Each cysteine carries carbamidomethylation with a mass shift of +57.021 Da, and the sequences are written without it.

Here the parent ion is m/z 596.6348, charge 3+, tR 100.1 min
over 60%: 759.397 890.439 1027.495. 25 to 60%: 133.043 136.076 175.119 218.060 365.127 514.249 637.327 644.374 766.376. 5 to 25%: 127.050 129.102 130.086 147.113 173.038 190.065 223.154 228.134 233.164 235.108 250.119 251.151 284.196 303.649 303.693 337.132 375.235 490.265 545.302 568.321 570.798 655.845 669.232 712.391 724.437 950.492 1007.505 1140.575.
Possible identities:
- CGFLGLLHMDVIQER (0.99)
Elemental formula: C78H126N22O22S2
Precursor mass error: -1.8 ppm
Explained intensity: 67%
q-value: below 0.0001
Protein match: Elongation factor 4 (lepA, Q8DTF3)
Position in protein: 349-363
Organism: Streptococcus mutans
Precursor neutral mass: 1786.883 Da
Residues the ladder does not order: C1-G2, G5-L6, I12-E14
What each peak is: y1 (175.12); y4 (545.30); y5 (644.37); y6 (759.40); y7 (890.44); y8 (1027.50); y8 2+ (514.25); y9 (1140.58); y9 2+ (570.80); y11 2+ (655.85); y12 2+ (712.39); b2 (218.06); b3 (365.13); a1 (133.04); a2 (190.07); a3 (337.13); int. LH-CO (223.15); int. LH (251.15); int. LGL (284.20)

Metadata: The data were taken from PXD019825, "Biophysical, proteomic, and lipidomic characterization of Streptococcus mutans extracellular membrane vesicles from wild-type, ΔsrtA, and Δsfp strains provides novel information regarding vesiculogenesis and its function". Organism(s): Streptococcus mutans serotype C. The sample: material: cytoplasmic membrane; medium: Terleckyj defined medium; genotype: wild type. The peptides result from digestion with trypsin. Instrument = Q Exactive HF.